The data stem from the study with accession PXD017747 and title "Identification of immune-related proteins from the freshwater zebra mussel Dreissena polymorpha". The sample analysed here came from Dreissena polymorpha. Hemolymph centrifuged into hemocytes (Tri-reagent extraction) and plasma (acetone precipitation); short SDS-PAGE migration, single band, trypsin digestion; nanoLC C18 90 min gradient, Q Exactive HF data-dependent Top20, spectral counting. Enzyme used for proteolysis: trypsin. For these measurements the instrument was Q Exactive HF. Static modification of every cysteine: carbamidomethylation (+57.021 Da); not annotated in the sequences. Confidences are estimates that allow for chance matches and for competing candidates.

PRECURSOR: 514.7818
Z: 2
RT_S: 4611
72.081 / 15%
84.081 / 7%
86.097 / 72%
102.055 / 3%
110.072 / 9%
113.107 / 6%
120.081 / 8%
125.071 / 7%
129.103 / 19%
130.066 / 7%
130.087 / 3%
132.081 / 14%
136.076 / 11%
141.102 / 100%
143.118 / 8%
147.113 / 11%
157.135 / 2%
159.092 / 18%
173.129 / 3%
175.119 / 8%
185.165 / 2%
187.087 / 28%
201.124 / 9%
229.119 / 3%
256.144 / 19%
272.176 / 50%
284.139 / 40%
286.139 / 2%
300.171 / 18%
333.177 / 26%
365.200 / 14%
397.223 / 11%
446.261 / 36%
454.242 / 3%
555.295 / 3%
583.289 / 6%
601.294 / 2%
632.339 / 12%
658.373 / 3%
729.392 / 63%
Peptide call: LWPWIGEK [99%]
Formula: C52H73N11O11
Explained intensity: 63%
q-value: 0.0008
Protein match: Thiaminase-2/PQQC domain-containing protein (DPMN_125119, A0A9D4GTD5)
Residues: 166-173
Protein's organism: Dreissena polymorpha
Order not shown by the fragments: L1-W2, G6-E7
Peaks accounted for:
| m/z | ion |
|---|---|
| 84.081 | immonium K-NH3 |
| 86.097 | immonium L/I |
| 102.055 | immonium E |
| 129.103 | y(1)-H2O |
| 130.087 | y(1)-NH3 |
| 147.113 | y(1) |
| 159.092 | immonium W |
| 256.144 | internal WP-CO |
| 272.176 | a(2) |
| 284.139 | internal WP |
| 300.171 | b(2) |
| 333.177 | y(3) |
| 365.200 | y(6)(2+) |
| 397.223 | b(3) |
| 446.261 | y(4) |
| 454.242 | internal PWIG |
| 583.289 | internal PWIGE |
| 632.339 | y(5) |
| 729.392 | y(6) |